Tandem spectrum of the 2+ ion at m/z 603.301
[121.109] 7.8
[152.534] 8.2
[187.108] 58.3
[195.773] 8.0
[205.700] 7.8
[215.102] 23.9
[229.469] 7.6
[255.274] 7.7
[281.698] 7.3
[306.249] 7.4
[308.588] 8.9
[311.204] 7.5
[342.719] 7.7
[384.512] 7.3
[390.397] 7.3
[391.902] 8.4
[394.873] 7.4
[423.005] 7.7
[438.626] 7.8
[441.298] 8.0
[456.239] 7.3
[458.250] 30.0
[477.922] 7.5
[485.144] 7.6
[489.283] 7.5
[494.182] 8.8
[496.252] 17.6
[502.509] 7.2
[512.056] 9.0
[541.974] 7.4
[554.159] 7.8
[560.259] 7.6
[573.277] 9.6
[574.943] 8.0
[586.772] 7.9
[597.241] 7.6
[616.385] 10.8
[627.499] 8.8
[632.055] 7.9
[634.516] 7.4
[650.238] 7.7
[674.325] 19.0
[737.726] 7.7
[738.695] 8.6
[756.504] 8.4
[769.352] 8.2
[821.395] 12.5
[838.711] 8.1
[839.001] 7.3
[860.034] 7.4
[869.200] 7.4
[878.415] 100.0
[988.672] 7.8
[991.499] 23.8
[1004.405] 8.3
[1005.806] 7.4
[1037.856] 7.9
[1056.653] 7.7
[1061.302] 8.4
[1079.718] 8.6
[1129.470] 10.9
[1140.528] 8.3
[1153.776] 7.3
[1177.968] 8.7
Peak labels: 187.108 a2 | 215.102 b2 | 458.250 y3 | 496.252 y8++ | 573.277 y4 | 674.325 y5 | 821.395 y6 | 878.415 y7 | 991.499 y8
Candidate: DVIGFTDWPR, 0.99
Molecular formula: C56H80N14O16
Bonds covered: 6 of 9
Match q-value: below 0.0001
From protein: NADH:flavin oxidoreductase/NADH oxidase N-terminal domain-containing protein (CHLRE_17g727300v5, A8J6R7)
Protein positions: 374-383
Observed mass: 1204.587 Da
Stretches of unproven order: D1-V2, W8-R10

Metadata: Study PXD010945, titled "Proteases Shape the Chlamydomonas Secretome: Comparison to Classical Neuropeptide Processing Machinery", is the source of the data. The sample under study is from Chlamydomonas reinhardtii. Recorded for this sample: material: soluble secretome of mating gametes; extract: SDS-PAGE gel slice, tryptic digest. The digesting enzyme was trypsin. The peptides were measured on Orbitrap Fusion.